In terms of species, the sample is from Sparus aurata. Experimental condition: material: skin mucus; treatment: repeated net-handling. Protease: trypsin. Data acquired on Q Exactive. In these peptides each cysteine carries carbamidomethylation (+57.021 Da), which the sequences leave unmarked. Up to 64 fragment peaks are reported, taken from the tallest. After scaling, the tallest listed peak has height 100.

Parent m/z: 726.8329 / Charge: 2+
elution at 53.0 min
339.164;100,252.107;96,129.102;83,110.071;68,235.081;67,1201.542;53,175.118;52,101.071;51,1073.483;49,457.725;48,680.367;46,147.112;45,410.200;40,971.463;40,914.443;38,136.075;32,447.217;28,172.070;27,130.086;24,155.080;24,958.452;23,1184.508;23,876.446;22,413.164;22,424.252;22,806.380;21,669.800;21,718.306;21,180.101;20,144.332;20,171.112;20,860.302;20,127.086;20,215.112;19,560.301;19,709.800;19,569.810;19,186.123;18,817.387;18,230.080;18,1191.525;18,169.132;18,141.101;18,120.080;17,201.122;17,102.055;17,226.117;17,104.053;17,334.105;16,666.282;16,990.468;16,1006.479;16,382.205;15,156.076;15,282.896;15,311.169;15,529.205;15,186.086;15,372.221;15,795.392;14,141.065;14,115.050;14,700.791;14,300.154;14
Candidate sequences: {"NHQDYDFISGTR": "90%"}
Elemental formula: C62H89N19O22 | Calculated monoisotopic mass: 1451.6430 Da | Share of listed intensity explained: 35% | Bond coverage: 7 of 11 | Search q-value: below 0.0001 | Protein match: 3'-phosphoadenosine 5'-phosphosulfate synthase 1 (PAPSS1, A0A671WZ79) | Precursor neutral mass: 1451.651 Da | Order taken from the database: F7-T11
Fragment assignments: 252.11: b(2), 110.07: immonium H, 235.08: b(2)-NH3, 1201.54: y(10), 175.12: y(1), 101.07: immonium Q, 1073.48: y(9), 680.37: y(6), 136.08: immonium Y, 958.45: y(8), 1184.51: y(10)-NH3, 669.80: y(11)^2+, 718.31: parent-NH3^2+, 120.08: immonium F, 795.39: y(7)